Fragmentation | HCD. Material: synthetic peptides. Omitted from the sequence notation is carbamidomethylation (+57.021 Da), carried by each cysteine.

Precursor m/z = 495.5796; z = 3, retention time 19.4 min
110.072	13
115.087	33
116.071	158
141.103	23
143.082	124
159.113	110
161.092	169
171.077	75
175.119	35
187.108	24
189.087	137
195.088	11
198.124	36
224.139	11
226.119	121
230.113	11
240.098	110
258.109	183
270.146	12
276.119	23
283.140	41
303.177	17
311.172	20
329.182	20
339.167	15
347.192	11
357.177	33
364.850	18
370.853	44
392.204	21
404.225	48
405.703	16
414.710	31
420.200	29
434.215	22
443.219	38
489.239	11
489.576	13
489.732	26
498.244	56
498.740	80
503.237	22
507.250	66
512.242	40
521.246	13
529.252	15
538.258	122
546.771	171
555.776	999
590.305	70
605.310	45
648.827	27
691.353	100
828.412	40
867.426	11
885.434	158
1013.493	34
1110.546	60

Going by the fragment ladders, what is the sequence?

The precursor's neutral mass is 1483.717 Da, given m/z 495.5796 and charge 3+.

y ladder from the C-terminus, baseline water + proton = 19.018:
y1 175.119: +156.101 = R
y2 303.177: +128.058 = Q
y3 404.225: +101.048 = T
y4 590.305: +186.080 = W
y5 691.353: +101.048 = T
y6 828.412: +137.059 = H
y7 885.434: +57.022 = G
y8 1013.493: +128.059 = Q
y9 1110.546: +97.053 = P
How far from the last y ion to MH+? 374.18 = a gap that this step does not resolve

b fragments, read from the N-terminus, starting with one proton (1.007):
b2 189.087: +188.080 = a gap that may be G + M, or S + T (this step gives no order)
b3 276.119: +87.032 = S

From b 276.119, y 1110.546 and the neutral mass: 99.07 = V

That gives [gap 188.080]SVPQGHTWTQR; these steps do not settle the rest.

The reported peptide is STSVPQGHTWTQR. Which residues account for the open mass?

ST accounts for the 188.080 gap (calc. 188.080).
Calculated mass 1483.717 Da; observed 1483.717 Da.

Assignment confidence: 0.99
Annotation: {"175.119": "y1 +R", "303.177": "y2 +Q", "404.225": "y3 +T", "590.305": "y4 +W", "691.353": "y5 +T", "828.412": "y6 +H", "414.710": "y6^2+", "885.434": "y7 +G", "443.219": "y7^2+", "1013.493": "y8 +Q", "507.250": "y8^2+", "1110.546": "y9 +P", "555.776": "y9^2+", "605.310": "y10^2+ +V", "648.827": "y11^2+ +S", "189.087": "b2 +ST", "276.119": "b3 +S", "405.703": "y6-H2O^2+", "867.426": "y7-H2O", "434.215": "y7-H2O^2+", "498.244": "y8-H2O^2+", "498.740": "y8-NH3^2+", "546.771": "y9-H2O^2+", "171.077": "b2-H2O", "258.109": "b3-H2O", "357.177": "b4-H2O", "161.092": "a2", "489.576": "precursor-H2O^3+", "159.113": "internal-SV-CO", "187.108": "internal-SV", "195.088": "internal-GH", "198.124": "internal-PQ-CO", "226.119": "internal-PQ", "230.113": "internal-TQ", "283.140": "internal-PQG", "420.200": "internal-PQGH", "521.246": "internal-PQGHT", "110.072": "imm(H)"}